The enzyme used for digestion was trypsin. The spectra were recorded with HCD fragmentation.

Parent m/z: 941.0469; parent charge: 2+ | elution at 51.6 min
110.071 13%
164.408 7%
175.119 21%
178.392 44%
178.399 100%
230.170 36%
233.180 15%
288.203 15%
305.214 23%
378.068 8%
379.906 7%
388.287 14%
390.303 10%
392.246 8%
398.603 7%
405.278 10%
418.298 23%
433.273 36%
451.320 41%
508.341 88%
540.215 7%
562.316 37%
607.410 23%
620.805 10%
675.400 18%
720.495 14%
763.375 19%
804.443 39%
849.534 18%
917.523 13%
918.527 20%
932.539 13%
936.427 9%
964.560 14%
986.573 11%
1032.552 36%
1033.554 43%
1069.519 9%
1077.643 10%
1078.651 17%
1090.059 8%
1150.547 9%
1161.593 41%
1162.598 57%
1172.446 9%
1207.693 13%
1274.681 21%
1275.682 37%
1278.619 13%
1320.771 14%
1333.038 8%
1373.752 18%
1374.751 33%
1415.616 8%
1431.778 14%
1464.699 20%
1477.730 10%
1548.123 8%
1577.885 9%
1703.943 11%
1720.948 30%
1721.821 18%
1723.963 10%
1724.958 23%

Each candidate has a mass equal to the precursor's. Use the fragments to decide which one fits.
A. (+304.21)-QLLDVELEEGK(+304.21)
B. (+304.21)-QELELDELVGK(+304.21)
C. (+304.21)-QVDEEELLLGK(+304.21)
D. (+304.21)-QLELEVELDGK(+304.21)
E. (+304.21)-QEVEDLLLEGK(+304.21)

(+304.21)-QELELDELVGK(+304.21), candidate B.

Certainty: 0.99
Peak assignments: 305.214: whole tag, 405.278: a1+, 433.273: b1+, 451.320: y1+, 508.341: y2+, 562.316: b2+, 607.410: y3+, 675.400: b3+, 720.495: y4+, 804.443: b4+, 849.534: y5+, 917.523: b5+, 932.539: parent-NH3++, 964.560: y6+, 1032.552: b6+, 1033.554: b6+ iso1, 1077.643: y7+, 1161.593: b7+, 1162.598: b7+ iso1, 1274.681: b8+, 1373.752: b9+, 1431.778: y10-NH3+